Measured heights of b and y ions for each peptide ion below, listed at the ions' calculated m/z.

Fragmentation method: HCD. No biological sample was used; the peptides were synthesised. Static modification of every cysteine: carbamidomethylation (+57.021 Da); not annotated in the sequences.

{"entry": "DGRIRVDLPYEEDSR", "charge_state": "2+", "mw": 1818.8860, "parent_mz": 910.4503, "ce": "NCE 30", "peak_mz": [175.119,262.151,329.157,377.178,506.221,598.342,635.263,697.410,746.376,779.878,812.437,823.394,824.426,852.937,895.379,925.521,1008.463,1123.490,1222.559,1443.723,1558.750], "relInt": [13,100,3,9,9,3,2,6,3,7,27,18,2,74,9,4,48,3,6,3,14], "assignment": ["y1","y2","b3","y3","y4","b5","y5","b6","y12^2","b13^2","b7","b14^2","y13^2","y14^2","y7","b8","y8","y9","y10","b12","b13"]}

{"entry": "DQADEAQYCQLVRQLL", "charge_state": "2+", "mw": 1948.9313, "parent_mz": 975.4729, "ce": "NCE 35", "peak_mz": [132.102,244.093,245.186,315.130,373.245,430.157,529.346,559.199,628.414,630.237,741.498,758.295,789.354,869.557,909.926,921.358,1029.587,1192.651,1320.709,1322.532,1391.746,1520.789], "relInt": [3,100,2,33,2,24,87,17,33,15,23,9,2,17,2,7,41,40,22,2,18,4], "assignment": ["y1","b2","y2","b3","y3","b4","y4","b5","y5","b6","y6","b7","b13^2","y7","b15^2","b8","y8","y9","y10","b11","y11","y12"]}

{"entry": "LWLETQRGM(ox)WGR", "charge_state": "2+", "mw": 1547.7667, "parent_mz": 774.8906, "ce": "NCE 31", "peak_mz": [175.119,232.140,300.171,413.255,418.220,504.246,542.297,622.277,625.309,643.345,718.349,927.505,1131.562,1374.662], "relInt": [42,12,100,15,14,27,9,18,11,7,10,21,7,5], "assignment": ["y1","y2","b2","b3","y3","y8^2","b4","y5","y10^2","b5","y11^2","b7","b9","b11"]}

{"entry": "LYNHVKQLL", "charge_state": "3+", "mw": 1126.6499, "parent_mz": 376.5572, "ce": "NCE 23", "peak_mz": [132.102,245.186,264.632,277.155,369.237,373.245,378.214,426.259,442.243,498.785,501.340,507.790,528.257,600.408,627.325,737.467,755.420,883.478], "relInt": [13,7,1,3,12,1,1,26,29,14,8,100,2,7,3,6,3,5], "assignment": ["y1","y2","b4^2","b2","y6^2","y3","b6^2","y7^2","b7^2","b8^2","y4","y8^2","b4","y5","b5","y6","b6","b7"]}

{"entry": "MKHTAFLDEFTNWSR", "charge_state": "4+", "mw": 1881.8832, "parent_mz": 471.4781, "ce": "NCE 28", "peak_mz": [175.119,199.104,224.619,249.628,260.143,262.151,281.640,285.147,332.164,358.681,415.223,441.213,448.230,472.737,498.249,537.258,562.273,569.286,610.792,661.316,663.321,716.355,718.337,810.389,829.439,944.466,1073.508,1220.577], "relInt": [17,1,5,2,3,46,4,7,5,8,14,6,89,48,4,75,100,9,25,5,43,9,3,3,9,7,13,2], "assignment": ["y1","b3^2","y3^2","b4^2","b2","y2","y4^2","b5^2","y5^2","b6^2","b7^2","b11^3","y3","b8^2","b4","b9^2","y4","b5","b10^2","b11^2","y5","b6","b12^2","y6","b7","b8","b9","b10"]}